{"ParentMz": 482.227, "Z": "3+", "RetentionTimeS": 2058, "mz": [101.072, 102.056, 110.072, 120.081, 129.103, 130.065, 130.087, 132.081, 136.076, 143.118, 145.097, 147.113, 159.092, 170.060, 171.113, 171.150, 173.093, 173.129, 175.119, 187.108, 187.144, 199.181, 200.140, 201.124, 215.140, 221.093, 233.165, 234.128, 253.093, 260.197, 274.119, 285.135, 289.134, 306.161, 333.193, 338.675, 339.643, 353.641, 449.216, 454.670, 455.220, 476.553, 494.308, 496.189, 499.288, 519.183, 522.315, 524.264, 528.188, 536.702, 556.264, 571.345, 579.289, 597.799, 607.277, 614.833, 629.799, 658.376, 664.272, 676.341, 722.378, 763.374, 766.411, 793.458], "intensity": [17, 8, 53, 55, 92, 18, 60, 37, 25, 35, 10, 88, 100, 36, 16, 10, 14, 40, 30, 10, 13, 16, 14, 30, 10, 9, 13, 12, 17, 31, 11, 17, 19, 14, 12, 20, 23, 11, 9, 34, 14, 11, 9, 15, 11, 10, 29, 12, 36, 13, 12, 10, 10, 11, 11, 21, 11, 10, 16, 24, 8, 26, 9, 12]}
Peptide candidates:
1. WFHDHSDM(+15.99)LLK	almost certain, 99%
Chemical formula: C66H93N17O18S
Explained intensity: 42%
From protein: E3 ubiquitin-protein ligase RNF213 (Rnf213, E9Q555)
Residues: 2611-2621
Species: Mus musculus
Neutral mass: 1443.659 Da
Explained peaks:
m/z 159.092: W immonium
m/z 129.103: y1-H2O
m/z 147.113: y1
m/z 130.087: y1-NH3
m/z 120.081: F immonium
m/z 110.072: H immonium
m/z 260.197: y2
m/z 306.161: a2
m/z 187.144: y3^2
m/z 536.702: b8^2
m/z 524.264: y9-CH4SO^2
m/z 556.264: y9^2
m/z 629.799: y10^2
m/z 597.799: y10-CH4SO^2
m/z 476.553: p-NH3^3
m/z 658.376: y6-CH4SO
m/z 571.345: y5-CH4SO
m/z 722.378: y6

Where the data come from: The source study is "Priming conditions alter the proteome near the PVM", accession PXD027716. The sample was obtained from Mus musculus. Conditions of this sample: strain: T. gondii ME49 expressing GFP and luciferase; material: bone marrow-derived dendritic cells; treatment: Toxoplasma gondii infection; time: 2 h post-infection. Proteolysis was carried out with trypsin. For these measurements the instrument was Q Exactive HF and fragmentation was done by HCD.